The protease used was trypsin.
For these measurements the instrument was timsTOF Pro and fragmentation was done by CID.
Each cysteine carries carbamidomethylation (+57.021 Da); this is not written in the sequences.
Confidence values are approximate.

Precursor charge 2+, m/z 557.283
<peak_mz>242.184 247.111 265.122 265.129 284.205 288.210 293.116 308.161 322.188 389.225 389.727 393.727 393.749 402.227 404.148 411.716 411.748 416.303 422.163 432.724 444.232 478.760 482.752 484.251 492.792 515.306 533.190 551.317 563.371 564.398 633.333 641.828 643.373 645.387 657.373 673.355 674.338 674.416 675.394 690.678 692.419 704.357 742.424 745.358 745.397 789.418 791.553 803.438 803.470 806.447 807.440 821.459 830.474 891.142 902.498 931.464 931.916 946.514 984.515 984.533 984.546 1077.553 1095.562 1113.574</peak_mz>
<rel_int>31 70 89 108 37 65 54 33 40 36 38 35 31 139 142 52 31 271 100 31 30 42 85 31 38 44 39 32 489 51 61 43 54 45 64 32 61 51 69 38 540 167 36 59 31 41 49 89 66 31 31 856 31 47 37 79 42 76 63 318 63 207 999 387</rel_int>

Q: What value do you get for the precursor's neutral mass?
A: M = (m/z − 1.00728) × 2 = 1112.551 Da.

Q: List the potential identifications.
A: {"EYEEFKIR": 0.99}

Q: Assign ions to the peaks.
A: 288.210 is y2+ | 416.303 is y3+ | 563.371 is y4+ | 692.419 is y5+ | 821.459 is y6+ | 984.515 is y7+ | 293.116 is b2+ | 422.163 is b3+ | 674.416 is y5-H2O+ | 675.394 is y5-NH3+ | 803.438 is y6-H2O+ | 402.227 is y6-H2O++ | 484.251 is y7-NH3++ | 404.148 is b3-H2O+ | 533.190 is b4-H2O+ | 265.122 is a2+ | 1113.574 is precursor+

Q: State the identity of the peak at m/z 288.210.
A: m/z 288.210 is labelled y2+, which refers to the last 2 residues (IR), charge 1+.

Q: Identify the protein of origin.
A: Cellulose synthase A catalytic subunit 3 [UDP-forming] (CESA3, Q941L0), residues 442 to 449; the same sequence is also encoded elsewhere (other genes: 1).

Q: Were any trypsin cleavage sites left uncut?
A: 1, located after K6.

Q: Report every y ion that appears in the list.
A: y2, y3, y4, y5, y6 and y7.